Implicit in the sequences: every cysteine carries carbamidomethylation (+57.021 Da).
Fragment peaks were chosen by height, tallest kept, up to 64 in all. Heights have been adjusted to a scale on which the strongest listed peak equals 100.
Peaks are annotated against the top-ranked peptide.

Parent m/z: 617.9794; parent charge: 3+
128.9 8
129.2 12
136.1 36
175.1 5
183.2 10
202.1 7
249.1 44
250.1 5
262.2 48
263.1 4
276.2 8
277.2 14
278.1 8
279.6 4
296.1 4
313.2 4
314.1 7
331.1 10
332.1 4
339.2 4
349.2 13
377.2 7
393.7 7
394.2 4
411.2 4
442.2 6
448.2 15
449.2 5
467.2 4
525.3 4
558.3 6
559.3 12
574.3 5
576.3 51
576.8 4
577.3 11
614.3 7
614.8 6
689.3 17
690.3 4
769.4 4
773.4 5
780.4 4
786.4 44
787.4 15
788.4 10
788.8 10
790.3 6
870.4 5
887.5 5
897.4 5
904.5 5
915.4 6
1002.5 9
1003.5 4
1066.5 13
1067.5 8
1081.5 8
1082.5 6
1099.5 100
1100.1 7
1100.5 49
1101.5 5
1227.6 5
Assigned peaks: 175.1: y1; 262.2: y2; 377.2: y3; 448.2: y4; 576.3: y5; 689.3: y6; 786.4: y7; 393.7: y7^2; 915.4: y8; 1002.5: y9; 1099.5: y10; 1227.6: y11; 614.3: y11^2; 788.8: y14^2; 277.2: b2; 1066.5: b9; 558.3: y5-18; 559.3: y5-17; 769.4: y7-17; 897.4: y8-18; 1081.5: y10-18; 249.1: a2; 136.1: immonium Y; 690.3: y6+i; 787.4: y7+i; 1003.5: y9+i; 1067.5: b9+i
What it could be:
1. LYNSFKPSEPLQADSR | 0.99
Theoretical neutral mass: 1850.9163 Da | Precursor error: +0.1 ppm | Matched intensity: 65% | Cleavages seen: 12 of 15 | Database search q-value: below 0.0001 | Species: Trichodesmium erythraeum | Measured neutral mass: 1850.916 Da | Residues the ladder does not order: L1-Y2, N3-F5

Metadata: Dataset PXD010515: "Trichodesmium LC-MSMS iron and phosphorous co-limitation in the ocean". The sample was sourced from Trichodesmium erythraeum IMS101. Sample details: strain: IMS101. Digestion enzyme: trypsin. Analysis was carried out on Orbitrap Fusion. Fragment m/z values are accurate only to about 0.5.